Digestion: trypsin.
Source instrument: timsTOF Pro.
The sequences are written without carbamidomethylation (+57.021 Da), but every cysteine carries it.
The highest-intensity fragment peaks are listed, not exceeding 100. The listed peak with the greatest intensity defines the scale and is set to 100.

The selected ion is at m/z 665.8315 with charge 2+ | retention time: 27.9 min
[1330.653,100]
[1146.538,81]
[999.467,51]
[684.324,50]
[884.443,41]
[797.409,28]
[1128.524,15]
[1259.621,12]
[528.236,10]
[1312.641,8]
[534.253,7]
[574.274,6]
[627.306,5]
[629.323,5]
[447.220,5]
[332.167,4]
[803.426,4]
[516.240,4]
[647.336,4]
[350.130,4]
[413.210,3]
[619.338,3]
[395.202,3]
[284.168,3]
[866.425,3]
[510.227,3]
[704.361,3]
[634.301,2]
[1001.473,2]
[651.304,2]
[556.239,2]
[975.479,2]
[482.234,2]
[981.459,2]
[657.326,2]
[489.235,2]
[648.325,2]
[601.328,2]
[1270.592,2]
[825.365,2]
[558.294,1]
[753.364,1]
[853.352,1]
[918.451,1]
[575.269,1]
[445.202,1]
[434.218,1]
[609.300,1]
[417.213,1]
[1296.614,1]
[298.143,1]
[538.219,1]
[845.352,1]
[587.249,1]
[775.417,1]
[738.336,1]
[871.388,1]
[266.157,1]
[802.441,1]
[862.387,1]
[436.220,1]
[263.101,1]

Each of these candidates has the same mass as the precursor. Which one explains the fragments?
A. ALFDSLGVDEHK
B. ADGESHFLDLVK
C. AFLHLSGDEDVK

It's A: ALFDSLGVDEHK. Matched b and y ion counts: 16 for A, 1 for B and 2 for C.

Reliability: firm
Ion assignments:
ion	m/z
int FD	263.101
y2-H2O+	266.157
y2+	284.168
int FDS	350.130
y3-H2O+	395.202
y3+	413.210
b4+	447.220
y4-H2O+	510.227
b5-H2O+	516.240
y4+	528.236
b5+	534.253
y5-H2O+	609.300
a6+	619.338
y5+	627.306
b6-H2O+	629.323
b6+	647.336
precursor-NH3++	657.326
y6+	684.324
b7+	704.361
y7+	797.409
b8+	803.426
y8-H2O+	866.425
y8+	884.443
b9+	918.451
y9-H2O+	981.459
y9+	999.467
y10-H2O+	1128.524
y10+	1146.538
y11+	1259.621
precursor+	1330.653